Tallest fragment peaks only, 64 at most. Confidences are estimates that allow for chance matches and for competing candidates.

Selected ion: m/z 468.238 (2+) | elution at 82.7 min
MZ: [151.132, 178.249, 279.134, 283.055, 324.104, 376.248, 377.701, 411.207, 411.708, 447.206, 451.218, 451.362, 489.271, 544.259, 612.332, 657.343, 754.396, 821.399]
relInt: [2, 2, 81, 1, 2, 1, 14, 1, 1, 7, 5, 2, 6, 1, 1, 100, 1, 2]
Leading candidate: MPAFPLPY (secure)
Molecular formula: C47H66N8O10S
Calculated monoisotopic mass: 934.4623 Da
Share of listed intensity explained: 85%
Bond coverage: 4 of 7
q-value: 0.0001
Source protein: Hepatocyte growth factor-regulated tyrosine kinase substrate (HGS, O14964)
Location: 560-567
Species: Homo sapiens
Neutral mass: 934.461 Da
Residues the ladder does not order: M1-F4
Peak identities: 279.134 y2; 489.271 y4; 447.206 b4; 544.259 b5; 657.343 b6; 754.396 b7

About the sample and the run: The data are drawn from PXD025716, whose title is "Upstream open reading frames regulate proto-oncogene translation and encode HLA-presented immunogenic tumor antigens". The sample originates from Homo sapiens. Sample conditions: material: CD34-enriched hematopoietic progenitor cells from mobilized blood; clinical group: benign (no hematological malignancy); extract: HLA class I peptides (W6/32 immunoaffinity); method: nano-LC-MS/MS, Orbitrap Fusion Lumos, CID, positive. The peptides went into the measurement without being digested by a protease. Fragmented by CID.